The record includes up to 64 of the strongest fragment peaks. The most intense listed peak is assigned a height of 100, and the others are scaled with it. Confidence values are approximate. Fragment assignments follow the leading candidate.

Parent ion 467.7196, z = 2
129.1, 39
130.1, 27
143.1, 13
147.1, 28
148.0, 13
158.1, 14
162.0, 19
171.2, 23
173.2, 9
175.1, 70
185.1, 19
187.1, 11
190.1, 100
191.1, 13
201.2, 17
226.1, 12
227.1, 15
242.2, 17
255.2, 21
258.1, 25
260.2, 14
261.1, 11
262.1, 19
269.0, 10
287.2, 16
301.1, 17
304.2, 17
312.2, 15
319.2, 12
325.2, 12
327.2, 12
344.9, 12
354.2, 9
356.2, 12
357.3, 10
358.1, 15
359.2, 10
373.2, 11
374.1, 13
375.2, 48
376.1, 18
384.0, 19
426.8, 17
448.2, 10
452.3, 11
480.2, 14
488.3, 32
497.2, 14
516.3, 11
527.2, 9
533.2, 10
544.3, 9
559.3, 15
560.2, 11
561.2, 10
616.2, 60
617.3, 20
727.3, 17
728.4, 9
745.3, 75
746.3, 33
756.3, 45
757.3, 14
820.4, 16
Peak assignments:
m/z 175.1: y1 +R
m/z 304.2: y2 +E
m/z 375.2: y3 +A
m/z 488.3: y4 +L
m/z 559.3: y5 +A
m/z 616.2: y6 +G
m/z 745.3: y7 +E
m/z 373.2: y7^2
m/z 190.1: b1 +[Acetyl]-M[Oxidation]
m/z 376.1: b3 +EG
m/z 158.1: y1-17
m/z 727.3: y7-18
m/z 301.1: b2-18
m/z 162.0: a1
m/z 358.1: y3-17 or b3-18
m/z 617.3: y6 iso1
m/z 728.4: y7-18 iso1
m/z 746.3: y7 iso1
Interpretation: [Acetyl]-M[Oxidation]EGALAER (prob. 99%)
Molecular formula: C37H63N11O15S; Calculated monoisotopic mass: 933.4226 Da; From protein: Serine dehydratase-like (Sdsl, Q8R238); Residues: 1-8

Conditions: This one is from Mus musculus. The sample: material: spinal cord lysate; extract: SDS-PAGE gel slice, in-gel trypsin digest. The measurements were made on Orbitrap Fusion Lumos. Fragment masses are of low resolution, good to about 0.5 m/z.